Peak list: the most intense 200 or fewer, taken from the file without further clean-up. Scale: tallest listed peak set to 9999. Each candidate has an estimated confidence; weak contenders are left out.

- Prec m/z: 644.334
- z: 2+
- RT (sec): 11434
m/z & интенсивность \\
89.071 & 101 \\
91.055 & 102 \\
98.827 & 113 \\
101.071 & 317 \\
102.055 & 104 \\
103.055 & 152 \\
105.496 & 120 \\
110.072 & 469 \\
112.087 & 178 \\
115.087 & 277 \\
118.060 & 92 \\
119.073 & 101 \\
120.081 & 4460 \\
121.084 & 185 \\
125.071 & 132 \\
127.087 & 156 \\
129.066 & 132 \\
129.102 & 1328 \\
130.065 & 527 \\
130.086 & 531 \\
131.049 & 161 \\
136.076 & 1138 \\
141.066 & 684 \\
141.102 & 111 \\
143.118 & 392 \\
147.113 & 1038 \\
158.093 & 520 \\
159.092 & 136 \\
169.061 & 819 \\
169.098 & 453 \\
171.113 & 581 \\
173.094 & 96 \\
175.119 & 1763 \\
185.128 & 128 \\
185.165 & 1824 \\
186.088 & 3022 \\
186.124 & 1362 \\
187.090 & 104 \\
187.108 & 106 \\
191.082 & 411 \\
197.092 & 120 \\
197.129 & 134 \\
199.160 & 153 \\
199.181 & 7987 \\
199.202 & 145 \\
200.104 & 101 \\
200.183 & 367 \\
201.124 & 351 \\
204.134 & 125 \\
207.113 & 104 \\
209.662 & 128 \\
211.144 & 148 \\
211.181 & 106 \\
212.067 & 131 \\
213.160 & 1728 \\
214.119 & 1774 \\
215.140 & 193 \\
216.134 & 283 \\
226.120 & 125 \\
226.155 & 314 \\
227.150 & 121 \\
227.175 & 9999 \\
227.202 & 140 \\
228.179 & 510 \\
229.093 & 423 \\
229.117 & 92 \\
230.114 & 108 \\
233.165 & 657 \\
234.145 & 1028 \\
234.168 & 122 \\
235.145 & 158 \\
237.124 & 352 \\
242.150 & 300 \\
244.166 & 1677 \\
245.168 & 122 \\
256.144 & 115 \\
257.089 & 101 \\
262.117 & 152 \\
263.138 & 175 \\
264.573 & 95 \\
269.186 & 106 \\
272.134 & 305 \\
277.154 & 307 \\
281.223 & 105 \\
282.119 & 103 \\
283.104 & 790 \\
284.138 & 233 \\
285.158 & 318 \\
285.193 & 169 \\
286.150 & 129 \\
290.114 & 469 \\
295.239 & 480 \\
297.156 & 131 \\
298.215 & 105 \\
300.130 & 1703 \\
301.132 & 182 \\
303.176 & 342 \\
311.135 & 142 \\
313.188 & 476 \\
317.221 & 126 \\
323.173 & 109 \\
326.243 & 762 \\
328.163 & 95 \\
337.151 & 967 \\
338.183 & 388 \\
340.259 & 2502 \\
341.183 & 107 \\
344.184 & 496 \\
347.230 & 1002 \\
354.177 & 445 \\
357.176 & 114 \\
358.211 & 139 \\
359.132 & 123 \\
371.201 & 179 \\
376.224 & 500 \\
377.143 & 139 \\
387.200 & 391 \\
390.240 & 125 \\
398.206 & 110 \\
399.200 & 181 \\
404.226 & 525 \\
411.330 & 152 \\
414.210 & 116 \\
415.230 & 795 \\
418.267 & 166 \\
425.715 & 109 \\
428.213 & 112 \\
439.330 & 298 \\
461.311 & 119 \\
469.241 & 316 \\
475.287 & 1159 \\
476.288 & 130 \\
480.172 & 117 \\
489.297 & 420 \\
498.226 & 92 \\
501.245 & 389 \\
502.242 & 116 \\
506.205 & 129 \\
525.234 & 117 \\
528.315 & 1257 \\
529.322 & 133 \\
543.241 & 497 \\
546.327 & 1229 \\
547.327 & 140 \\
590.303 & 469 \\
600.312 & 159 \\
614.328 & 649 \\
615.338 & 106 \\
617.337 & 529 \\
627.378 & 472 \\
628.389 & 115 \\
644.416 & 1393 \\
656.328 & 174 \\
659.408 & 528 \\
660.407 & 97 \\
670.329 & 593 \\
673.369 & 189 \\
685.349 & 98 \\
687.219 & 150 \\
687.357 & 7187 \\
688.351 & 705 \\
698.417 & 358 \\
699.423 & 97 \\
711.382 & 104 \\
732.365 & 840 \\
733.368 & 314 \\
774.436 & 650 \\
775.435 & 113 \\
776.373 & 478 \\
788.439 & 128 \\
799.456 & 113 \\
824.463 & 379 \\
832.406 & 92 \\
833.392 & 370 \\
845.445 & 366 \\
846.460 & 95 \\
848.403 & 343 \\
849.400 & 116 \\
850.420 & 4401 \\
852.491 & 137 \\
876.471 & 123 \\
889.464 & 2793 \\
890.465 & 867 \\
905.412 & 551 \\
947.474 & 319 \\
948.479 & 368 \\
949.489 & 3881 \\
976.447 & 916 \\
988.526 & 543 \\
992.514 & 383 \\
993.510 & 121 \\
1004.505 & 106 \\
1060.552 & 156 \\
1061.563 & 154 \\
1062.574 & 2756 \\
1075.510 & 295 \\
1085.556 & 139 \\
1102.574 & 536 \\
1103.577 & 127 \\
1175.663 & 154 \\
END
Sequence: ANNVDDLAGALSK - firm, 99%
Modified residues: none | Elemental formula: C53H90N16O21 | Intensity explained: 20% | Cleavages seen: 11 of 12 | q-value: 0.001 | Order not fixed by the main ion series: A1-N2
Labelled peaks: y1 +K at 147.11, y2 +S at 234.15, y3 +L at 347.23, y4 +A at 418.27, y5 +G at 475.29, y6 +A at 546.33, y7 +L at 659.41, y8 +D at 774.44, y9 +D at 889.46, y10 +V at 988.53, y11 +N at 1102.57, b2 +AN at 186.09, b3 +N at 300.13, b4 +V at 399.20, y1-H2O at 129.10, y1-NH3 at 130.09, y2-H2O at 216.13, y6-H2O at 528.32, y11-NH3 at 1085.56, b2-NH3 at 169.06, b3-H2O at 282.12, b3-NH3 at 283.10, a2 at 158.09, a3 at 272.13, a4 at 371.20, b2 iso1 at 187.09, y2 iso1 at 235.15, b3 iso1 at 301.13, y5 iso1 at 476.29, y6-H2O iso1 at 529.32, y6 iso1 at 547.33, y7 iso1 at 660.41, y8 iso1 at 775.44, y9 iso1 at 890.47, y11 iso1 at 1103.58

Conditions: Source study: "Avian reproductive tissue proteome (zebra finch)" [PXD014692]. Sample source (organism): Taeniopygia guttata. Conditions of this sample: run type: fraction series; extract: RIPA buffer protein extract, SDS-PAGE in-gel tryptic digest. Digestion of the proteins employed trypsin. For these measurements the instrument was Q Exactive and fragmentation was done by HCD.